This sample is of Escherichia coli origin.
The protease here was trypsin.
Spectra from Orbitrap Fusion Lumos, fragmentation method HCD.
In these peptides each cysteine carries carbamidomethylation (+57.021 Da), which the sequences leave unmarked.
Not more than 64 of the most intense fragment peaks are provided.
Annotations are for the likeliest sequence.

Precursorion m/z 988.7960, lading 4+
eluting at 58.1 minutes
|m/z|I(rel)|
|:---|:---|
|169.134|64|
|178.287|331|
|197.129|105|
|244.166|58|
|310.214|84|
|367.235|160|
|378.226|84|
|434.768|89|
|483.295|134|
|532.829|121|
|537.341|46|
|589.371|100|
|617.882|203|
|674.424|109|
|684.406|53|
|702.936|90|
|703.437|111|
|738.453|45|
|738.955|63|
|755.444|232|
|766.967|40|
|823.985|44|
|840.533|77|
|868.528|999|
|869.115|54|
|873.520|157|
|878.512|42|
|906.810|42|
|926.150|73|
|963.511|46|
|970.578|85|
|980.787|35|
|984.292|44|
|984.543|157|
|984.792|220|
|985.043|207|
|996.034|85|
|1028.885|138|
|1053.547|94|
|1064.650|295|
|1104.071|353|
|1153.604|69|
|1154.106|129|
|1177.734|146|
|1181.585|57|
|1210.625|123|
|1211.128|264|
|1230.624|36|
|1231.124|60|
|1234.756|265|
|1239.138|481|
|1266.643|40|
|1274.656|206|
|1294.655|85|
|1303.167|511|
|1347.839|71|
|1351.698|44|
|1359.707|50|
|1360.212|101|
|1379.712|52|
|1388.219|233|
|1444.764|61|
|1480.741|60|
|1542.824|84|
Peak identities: 244.166: y2 +PK, 1480.741: y14, 996.034: y19(2+), 1053.547: y20(2+) +D, 1104.071: y21(2+) +T, 1153.604: y22(2+) +V, 1210.625: y23(2+) +N, 1239.138: y24(2+) +G, 1274.656: y25(2+) +A, 1303.167: y26(2+) +G, 869.115: y26(3+), 1359.707: y27(2+) +I, 906.810: y27(3+), 1388.219: y28(2+) +G, 1444.764: y29(2+) +I, 963.511: y29(3+), 1542.824: y31(2+) +PV, 1028.885: y31(3+), 684.406: b6, 755.444: b7 +A, 378.226: b7(2+), 868.528: b8 +I, 434.768: b8(2+), 483.295: b9(2+) +P, 1064.650: b10 +V, 532.829: b10(2+), 1177.734: b11 +I, 589.371: b11(2+), 1234.756: b12 +G, 617.882: b12(2+), 1347.839: b13 +I, 674.424: b13(2+), 702.936: b14(2+) +G, 738.453: b15(2+) +A, 766.967: b16(2+) +G, 823.985: b17(2+) +N, 873.520: b18(2+) +V, 1230.624: y24-17(2+), 1294.655: y26-17(2+), 1379.712: y28-17(2+), 840.533: a8, 984.292: p-18(4+), 984.543: p-17(4+), 169.134: int. PV-28, 197.129: int. PV, 310.214: int. IPV, 367.235: int. PVIG, 537.341: int. PVIGIG, 703.437: b14(2+) iso1, 738.955: b15(2+) iso1, 984.792: p-17(4+) iso1, 985.043: p-17(4+) iso2, 1154.106: y22(2+) iso1, 1211.128: y23(2+) iso1, 1231.124: y24-17(2+) iso1, 1360.212: y27(2+) iso1
Hits: {"RITEALAIPVIGIGAGNVTDGQILVMHDAFGITGGHIPK": 0.90}
Mods: none
Chemical formula: C177H291N49O51S
Precursor mass error: +3.7 ppm
Backbone bonds with an ion: 17 of 38
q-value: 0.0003
Protein match: 3-methyl-2-oxobutanoate hydroxymethyltransferase (panB, Q8X929)
Position in protein: 190-228
Protein's organism: Escherichia coli
Neutral mass: 3951.155 Da
Stretches of unproven order: R1-L6, G21-V25, M26-I37, P38-K39